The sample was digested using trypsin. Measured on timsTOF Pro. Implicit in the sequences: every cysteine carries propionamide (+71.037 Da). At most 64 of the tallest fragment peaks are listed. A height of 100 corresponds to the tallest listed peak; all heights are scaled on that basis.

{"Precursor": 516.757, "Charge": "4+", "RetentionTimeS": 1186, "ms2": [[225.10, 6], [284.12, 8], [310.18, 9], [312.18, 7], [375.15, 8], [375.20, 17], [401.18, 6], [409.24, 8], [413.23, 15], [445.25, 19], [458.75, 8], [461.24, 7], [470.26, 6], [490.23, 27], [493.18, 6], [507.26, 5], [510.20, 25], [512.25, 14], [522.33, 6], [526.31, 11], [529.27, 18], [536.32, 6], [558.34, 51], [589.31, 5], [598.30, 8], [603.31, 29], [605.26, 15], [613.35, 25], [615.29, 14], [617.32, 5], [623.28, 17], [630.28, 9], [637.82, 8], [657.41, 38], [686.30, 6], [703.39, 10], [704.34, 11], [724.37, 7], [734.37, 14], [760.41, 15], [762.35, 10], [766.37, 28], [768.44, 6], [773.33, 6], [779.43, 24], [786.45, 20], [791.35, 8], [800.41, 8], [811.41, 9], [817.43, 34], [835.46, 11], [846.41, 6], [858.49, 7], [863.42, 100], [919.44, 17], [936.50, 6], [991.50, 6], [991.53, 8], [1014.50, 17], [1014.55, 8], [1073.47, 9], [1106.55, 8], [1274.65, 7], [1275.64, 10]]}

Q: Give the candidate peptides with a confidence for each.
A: KREDCSPADKPYIDEAR
Confidence in the match: 0.99
Other possibilities: nothing close

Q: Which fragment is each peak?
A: 284.12 [internal PAD]; 375.20 [y_3]; 401.18 [internal RED]; 490.23 [y_4]; 512.25 [p-18^4]; 529.27 [b_4]; 589.31 [y_10^2]; 603.31 [y_5]; 637.82 [y_11^2]; 686.30 [b_5-17]; 766.37 [y_6]; 773.33 [b_6-17]; 846.41 [y_7-17]; 863.42 [y_7]; 991.53 [y_8]; 1073.47 [b_9]; 1106.55 [y_9]; 1274.65 [y_11]

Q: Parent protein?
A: Carboxymethylenebutenolidase homolog (CMBL, Q96DG6), residues 218 to 234.

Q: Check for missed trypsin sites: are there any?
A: Total missed: 2 (after K1 and R2).